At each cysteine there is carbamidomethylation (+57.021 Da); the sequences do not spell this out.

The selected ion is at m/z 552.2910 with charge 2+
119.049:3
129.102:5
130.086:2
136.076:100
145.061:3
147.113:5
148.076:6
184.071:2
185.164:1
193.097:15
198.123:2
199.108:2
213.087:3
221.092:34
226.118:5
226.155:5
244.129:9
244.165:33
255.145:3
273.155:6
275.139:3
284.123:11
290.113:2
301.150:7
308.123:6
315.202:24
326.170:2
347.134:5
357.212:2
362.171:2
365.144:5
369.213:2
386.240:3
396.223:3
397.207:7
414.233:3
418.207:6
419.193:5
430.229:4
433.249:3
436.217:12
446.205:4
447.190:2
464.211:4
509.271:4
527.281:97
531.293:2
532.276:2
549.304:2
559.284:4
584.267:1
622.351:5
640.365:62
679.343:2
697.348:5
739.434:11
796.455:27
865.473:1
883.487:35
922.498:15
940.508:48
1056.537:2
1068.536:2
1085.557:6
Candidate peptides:
1) YGSGVLPDAPK (confidence 0.99)
Chemical formula: C50H78N12O16
Mass error: +1.4 ppm
Share of listed intensity explained: 88%
Cleavages seen: 10 of 10
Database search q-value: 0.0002
Order taken from the database: none
Matched peaks:
| m/z | ion |
|---|---|
| 136.076 | Y immonium |
| 527.281 | y5 |
| 640.365 | y6 |
| 940.508 | y10 |
| 883.487 | y9 |
| 221.092 | b2 |
| 244.165 | y2 |
| 796.455 | y8 |
| 315.202 | y3 |
| 922.498 | y10-H2O |
| 193.097 | a2 |
| 436.217 | a5 |
| 739.434 | y7 |
| 284.123 | internal PDA |
| 244.129 | internal SGV |
| 301.150 | internal GSGV |
| 397.207 | internal LPDA |
| 308.123 | b3 |
| 226.155 | y2-H2O |
| 129.102 | y1-H2O |
| 365.144 | b4 |
| 622.351 | y6-H2O |
| 226.118 | internal SGV-H2O |
| 347.134 | b4-H2O |
| 147.113 | y1 |
| 509.271 | y5-H2O |
| 464.211 | b5 |
| 430.229 | y4 |
| 446.205 | b5-H2O |
| 559.284 | b6-H2O |
| 213.087 | internal PD |
| 145.061 | internal GS |
| 326.170 | internal LPD |
| 290.113 | b3-H2O |
| 357.212 | internal SGVL |
| 130.086 | y1-NH3 |
| 865.473 | y9-H2O |

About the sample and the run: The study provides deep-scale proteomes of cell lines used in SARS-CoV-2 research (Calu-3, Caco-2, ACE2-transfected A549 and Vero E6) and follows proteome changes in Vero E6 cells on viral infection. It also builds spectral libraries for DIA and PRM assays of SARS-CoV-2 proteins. Digested with trypsin. Measured on Orbitrap Fusion Lumos.